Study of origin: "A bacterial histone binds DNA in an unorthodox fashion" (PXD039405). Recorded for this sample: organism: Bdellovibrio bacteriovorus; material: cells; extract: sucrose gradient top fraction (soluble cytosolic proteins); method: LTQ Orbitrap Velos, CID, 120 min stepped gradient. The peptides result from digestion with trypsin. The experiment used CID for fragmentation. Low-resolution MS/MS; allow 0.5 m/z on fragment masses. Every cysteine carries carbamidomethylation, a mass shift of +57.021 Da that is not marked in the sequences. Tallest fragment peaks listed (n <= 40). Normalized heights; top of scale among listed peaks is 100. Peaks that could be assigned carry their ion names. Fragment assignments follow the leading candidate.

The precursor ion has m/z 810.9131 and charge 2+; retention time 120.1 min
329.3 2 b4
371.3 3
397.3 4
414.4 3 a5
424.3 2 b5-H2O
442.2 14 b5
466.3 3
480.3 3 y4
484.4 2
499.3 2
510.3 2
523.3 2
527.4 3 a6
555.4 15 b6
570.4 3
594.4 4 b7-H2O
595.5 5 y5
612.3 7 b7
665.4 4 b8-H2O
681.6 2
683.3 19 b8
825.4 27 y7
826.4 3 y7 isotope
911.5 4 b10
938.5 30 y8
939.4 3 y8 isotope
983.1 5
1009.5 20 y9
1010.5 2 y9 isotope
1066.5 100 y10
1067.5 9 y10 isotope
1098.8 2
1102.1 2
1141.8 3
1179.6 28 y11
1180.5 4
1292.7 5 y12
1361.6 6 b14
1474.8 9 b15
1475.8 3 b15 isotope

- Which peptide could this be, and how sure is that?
  1. AADALIGAIDDDGYIK (prob. 99%)